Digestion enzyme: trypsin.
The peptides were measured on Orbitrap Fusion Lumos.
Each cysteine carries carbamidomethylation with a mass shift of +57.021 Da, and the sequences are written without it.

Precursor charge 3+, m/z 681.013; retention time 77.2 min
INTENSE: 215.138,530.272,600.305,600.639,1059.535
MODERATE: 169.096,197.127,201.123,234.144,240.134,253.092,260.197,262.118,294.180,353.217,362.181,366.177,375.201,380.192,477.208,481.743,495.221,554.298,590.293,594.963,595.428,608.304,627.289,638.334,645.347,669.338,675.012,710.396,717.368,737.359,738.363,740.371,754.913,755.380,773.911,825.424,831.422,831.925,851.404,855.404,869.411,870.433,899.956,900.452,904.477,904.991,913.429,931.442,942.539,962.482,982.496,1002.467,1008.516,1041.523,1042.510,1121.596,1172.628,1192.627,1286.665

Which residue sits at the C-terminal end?
Residue: lysine (K).

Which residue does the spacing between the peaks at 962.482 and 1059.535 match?
The observed gap, 97.053, agrees with the residue mass of proline (P), 97.053.

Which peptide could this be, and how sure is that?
{"ELHDLFNLPHDRPYFK": "99%"}

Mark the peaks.
294.18 (y2) | 554.30 (y4) | 710.40 (y5) | 825.42 (y6) | 962.48 (y7) | 481.74 (y7²⁺) | 1059.54 (y8) | 530.27 (y8²⁺) | 1172.63 (y9) | 1286.67 (y10) | 717.37 (y11²⁺) | 773.91 (y12²⁺) | 831.42 (y13²⁺) | 899.96 (y14²⁺) | 600.31 (y14³⁺) | 380.19 (b3) | 495.22 (b4) | 608.30 (b5) | 755.38 (b6) | 869.41 (b7) | 982.50 (b8) | 1041.52 (y8-H2O) | 1042.51 (y8-NH3) | 362.18 (b3-H2O) | 477.21 (b4-H2O) | 590.29 (b5-H2O) | 737.36 (b6-H2O) | 851.40 (b7-H2O) | 215.14 (a2) | 675.01 (parent-H2O³⁺) | 253.09 (int(HD)) | 262.12 (int(FN)) | 366.18 (int(LHD)) | 375.20 (int(LFN)) | 600.64 (y14³⁺+i) | 831.93 (y13²⁺+i) | 900.45 (y14²⁺+i)